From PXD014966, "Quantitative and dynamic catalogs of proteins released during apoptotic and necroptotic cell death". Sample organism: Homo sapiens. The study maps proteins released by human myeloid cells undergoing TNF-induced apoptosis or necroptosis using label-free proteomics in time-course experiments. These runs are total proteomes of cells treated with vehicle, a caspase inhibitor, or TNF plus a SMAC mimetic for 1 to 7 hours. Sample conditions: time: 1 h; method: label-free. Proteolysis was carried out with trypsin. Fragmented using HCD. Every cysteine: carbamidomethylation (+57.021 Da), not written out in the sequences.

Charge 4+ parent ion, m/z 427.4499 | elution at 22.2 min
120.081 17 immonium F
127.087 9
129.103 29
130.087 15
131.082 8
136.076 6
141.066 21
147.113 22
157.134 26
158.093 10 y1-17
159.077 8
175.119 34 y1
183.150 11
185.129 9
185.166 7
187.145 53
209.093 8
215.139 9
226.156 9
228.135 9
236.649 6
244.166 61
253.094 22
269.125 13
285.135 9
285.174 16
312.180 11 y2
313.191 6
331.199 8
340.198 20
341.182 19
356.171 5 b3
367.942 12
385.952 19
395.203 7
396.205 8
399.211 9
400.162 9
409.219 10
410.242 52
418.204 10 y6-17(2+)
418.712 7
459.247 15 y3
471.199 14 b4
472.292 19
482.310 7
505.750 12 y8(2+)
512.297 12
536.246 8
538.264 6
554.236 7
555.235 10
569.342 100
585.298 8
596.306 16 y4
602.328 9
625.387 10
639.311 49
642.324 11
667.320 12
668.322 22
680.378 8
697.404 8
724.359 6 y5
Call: AFHDPESAQQHFHR, probability 90%
Mass error: -0.3 ppm; Cleavages seen: 8 of 13; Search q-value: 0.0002; Protein match: E3 SUMO-protein ligase ZNF451 (ZNF451, Q9Y4E5); Protein's organism: Homo sapiens; Precursor neutral mass: 1705.770 Da